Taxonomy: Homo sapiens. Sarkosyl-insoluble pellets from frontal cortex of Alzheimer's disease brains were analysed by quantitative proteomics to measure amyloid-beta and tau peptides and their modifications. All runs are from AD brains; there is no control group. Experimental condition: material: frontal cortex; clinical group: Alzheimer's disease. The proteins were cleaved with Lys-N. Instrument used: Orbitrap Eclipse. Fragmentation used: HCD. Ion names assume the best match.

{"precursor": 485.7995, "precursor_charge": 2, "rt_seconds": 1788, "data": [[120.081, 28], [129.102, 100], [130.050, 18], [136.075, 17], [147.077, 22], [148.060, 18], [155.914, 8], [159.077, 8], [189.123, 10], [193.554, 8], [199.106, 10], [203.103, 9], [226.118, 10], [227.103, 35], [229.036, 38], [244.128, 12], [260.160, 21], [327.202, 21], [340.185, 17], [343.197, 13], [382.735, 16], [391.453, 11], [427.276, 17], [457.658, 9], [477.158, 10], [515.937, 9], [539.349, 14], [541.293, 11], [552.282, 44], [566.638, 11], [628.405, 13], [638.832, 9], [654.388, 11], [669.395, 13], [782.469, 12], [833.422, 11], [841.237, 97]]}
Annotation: {"189.12": "y2", "226.12": "b2-H2O", "227.10": "b2-NH3", "244.13": "b2", "343.20": "b3", "382.74": "b7-H2O 2+", "541.29": "b5", "628.41": "y6", "669.40": "b6", "782.47": "b7"}
Peptide call: KDVPTKLVA
P(correct): 0.99
Chemical formula: C44H79N11O13; Intensity explained: 19%; Cleavages seen: 5 of 8; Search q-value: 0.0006; Species: Homo sapiens; Order taken from the database: K1-D2, P4-T5, V8-A9